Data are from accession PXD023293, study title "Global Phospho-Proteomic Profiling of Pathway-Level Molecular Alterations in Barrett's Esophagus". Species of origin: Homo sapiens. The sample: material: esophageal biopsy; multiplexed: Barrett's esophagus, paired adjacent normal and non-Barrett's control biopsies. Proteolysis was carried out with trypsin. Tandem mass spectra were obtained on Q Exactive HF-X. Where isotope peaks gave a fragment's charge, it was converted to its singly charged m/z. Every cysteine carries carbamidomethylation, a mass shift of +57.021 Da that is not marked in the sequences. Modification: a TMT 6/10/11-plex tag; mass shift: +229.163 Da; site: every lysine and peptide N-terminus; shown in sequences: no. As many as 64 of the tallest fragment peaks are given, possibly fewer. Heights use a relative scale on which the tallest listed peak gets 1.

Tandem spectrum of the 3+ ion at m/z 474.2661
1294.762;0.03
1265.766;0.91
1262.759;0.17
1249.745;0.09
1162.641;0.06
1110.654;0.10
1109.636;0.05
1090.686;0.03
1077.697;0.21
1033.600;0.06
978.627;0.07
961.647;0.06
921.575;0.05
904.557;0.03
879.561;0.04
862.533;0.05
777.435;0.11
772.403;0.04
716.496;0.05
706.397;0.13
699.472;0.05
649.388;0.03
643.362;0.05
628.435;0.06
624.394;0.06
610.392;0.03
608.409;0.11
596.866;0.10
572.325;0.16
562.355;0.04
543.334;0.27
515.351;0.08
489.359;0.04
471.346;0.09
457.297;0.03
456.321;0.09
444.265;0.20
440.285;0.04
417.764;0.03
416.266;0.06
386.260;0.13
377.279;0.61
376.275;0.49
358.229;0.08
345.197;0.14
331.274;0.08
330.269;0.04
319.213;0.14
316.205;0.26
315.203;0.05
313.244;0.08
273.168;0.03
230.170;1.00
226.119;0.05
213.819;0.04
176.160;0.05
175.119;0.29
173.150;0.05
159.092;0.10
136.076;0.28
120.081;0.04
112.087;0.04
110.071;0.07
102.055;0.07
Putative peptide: QVDAESWK
Est. probability: 0.90
Runners-up: none
Chemical formula: C58[13C]8H103N13[15N]2O19 | Calculated mass: 1419.7764 Da | Bond coverage: 7 of 7 | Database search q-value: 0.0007 | Species: Homo sapiens | Stretches of unproven order: none
Identified fragments:
102.055 → immonium E
159.092 → immonium W
230.170 → cleaved tag
273.168 → y2-NH3++
358.229 → b1+
376.275 → y1+
457.297 → b2+
562.355 → y2+
572.325 → b3+
643.362 → b4+
649.388 → y3+
772.403 → b5+